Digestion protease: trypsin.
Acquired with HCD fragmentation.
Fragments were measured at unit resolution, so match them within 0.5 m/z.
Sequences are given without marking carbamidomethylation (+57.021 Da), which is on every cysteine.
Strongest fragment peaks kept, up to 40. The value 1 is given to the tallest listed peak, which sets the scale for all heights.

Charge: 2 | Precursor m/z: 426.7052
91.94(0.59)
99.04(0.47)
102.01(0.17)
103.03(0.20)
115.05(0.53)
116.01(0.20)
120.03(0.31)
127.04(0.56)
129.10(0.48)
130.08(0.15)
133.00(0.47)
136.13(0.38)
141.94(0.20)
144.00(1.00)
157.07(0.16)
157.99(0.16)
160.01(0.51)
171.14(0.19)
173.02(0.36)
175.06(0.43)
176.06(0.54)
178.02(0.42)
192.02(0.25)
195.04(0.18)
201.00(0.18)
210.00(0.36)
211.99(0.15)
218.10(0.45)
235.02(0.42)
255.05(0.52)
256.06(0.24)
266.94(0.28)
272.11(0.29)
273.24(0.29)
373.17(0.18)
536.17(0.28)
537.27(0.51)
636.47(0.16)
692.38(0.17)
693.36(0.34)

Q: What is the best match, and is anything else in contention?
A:
  CGVYTPR	very high, 99%

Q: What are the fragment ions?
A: [(133.00, "a1"), (136.13, "Y immonium"), (157.07, "y1-H2O"), (175.06, "y1"), (218.10, "b2"), (272.11, "y2"), (373.17, "y3"), (536.17, "y4"), (692.38, "y6")]

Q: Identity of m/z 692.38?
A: The signal at m/z 692.38 corresponds to y6, namely the last 6 residues (GVYTPR), charge 1+.

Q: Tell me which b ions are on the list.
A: b2.